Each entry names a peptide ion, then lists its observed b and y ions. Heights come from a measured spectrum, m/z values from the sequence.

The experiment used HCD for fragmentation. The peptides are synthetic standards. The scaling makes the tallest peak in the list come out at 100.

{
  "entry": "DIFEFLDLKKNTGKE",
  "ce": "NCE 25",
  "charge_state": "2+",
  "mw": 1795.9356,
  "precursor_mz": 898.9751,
  "mass_to_charge": [825.448, 784.920, 1032.568, 505.229, 711.385, 917.541, 1292.721, 652.298, 1145.652, 676.362, 376.187, 646.864, 841.462, 880.409, 804.457, 229.118, 1249.683, 548.267, 765.382, 993.493, 333.177, 434.225, 148.060, 1421.763, 761.401, 276.155, 573.330],
  "relInt": [100, 34, 22, 22, 20, 18, 18, 16, 16, 15, 14, 14, 12, 12, 11, 10, 8, 8, 8, 8, 7, 7, 6, 5, 5, 4, 3],
  "assignment": ["b14++", "y13++", "y9", "b4", "y12++", "y8", "y11", "b5", "y10", "y6", "b3", "y11++", "y14++", "b7", "y7", "b2", "b10", "y5", "b6", "b8", "y3", "y4", "y1", "y12", "b13++", "y2", "y10++"]
}

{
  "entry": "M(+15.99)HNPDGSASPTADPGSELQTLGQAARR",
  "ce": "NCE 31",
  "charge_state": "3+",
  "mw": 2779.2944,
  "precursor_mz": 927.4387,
  "mass_to_charge": [742.402, 285.102, 1191.586, 399.145, 1085.546, 1248.607, 1483.798, 934.485, 978.001, 1297.511, 175.119, 611.224, 1143.059, 1057.035, 557.328, 913.347, 799.916, 755.278, 826.315, 835.434, 665.365, 436.757, 668.246, 329.691, 885.958, 658.374, 500.786, 1317.137, 496.197, 693.876, 1113.649, 402.257, 473.294, 386.233],
  "relInt": [100, 39, 34, 33, 11, 10, 9, 8, 4, 4, 3, 2, 2, 2, 2, 2, 1, 1, 1, 1, 1, 1, 1, 1, 1, 1, 1, 1, 1, 1, 1, 1, 1, 1],
  "assignment": ["y14++", "b2", "y24++", "b3", "y22++", "y25++", "y14", "y18++", "y19++", "b13", "y1", "b5", "y23++", "y21++", "y10++", "b9", "y15++", "b7", "b8", "y16++", "y12++", "y8++", "b6", "y6++", "y17++", "y6", "y9++", "y26++", "b4", "y13++", "y10", "y3", "y4", "y7++"]
}

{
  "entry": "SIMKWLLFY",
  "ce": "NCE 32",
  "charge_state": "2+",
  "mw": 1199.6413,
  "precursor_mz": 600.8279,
  "mass_to_charge": [182.081, 329.150, 872.506, 759.422, 201.123, 1000.532, 646.338, 869.492, 1019.575, 460.259, 741.397, 332.164, 555.318],
  "relInt": [100, 90, 73, 64, 33, 20, 19, 12, 12, 8, 7, 6, 4],
  "assignment": ["y1", "y2", "b7", "b6", "b2", "y7", "b5", "y6", "b8", "b4", "y5", "b3", "y4"]
}

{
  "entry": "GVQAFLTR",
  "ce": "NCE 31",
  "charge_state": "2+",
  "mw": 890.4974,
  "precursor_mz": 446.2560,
  "mass_to_charge": [607.356, 735.415, 536.319, 175.119, 276.167, 157.097, 389.251, 285.156, 268.663, 356.193, 368.211],
  "relInt": [100, 93, 71, 57, 39, 37, 36, 22, 7, 7, 3],
  "assignment": ["y5", "y6", "y4", "y1", "y2", "b2", "y3", "b3", "y4++", "b4", "y6++"]
}